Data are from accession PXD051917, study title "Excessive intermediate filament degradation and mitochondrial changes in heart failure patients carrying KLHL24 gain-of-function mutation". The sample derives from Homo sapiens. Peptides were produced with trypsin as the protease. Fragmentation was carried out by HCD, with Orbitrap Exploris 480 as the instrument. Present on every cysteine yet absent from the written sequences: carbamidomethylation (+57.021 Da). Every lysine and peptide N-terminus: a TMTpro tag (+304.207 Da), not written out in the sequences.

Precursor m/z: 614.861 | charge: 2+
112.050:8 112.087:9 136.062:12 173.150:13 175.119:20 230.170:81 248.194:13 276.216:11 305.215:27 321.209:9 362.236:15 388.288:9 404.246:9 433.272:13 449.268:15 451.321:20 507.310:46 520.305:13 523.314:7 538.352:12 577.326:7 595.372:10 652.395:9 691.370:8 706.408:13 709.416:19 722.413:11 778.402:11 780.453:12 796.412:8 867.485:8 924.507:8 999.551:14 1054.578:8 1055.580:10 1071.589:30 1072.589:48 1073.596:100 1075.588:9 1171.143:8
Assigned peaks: {"whole tag": 305.22, "b1": 362.24, "b2": 449.27, "y1": 451.32, "b3": 520.31, "y2": 538.35, "b4": 577.33, "y3": 595.37, "y4": 652.40, "b6": 691.37, "y5": 709.42, "b7": 778.40, "y6": 780.45, "y7": 867.49}
Suggested sequence: GSAGGGSK
Posterior probability: 0.99
Mods: only the fixed ones
Molecular formula: C39[13C]14H91N11[15N]4O17
Explained intensity: 26%
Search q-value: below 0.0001
Protein match: Zinc finger SWIM domain-containing protein 8 (ZSWIM8, A7E2V4)
Location: 597-604
Organism: Homo sapiens
Residues the ladder does not order: none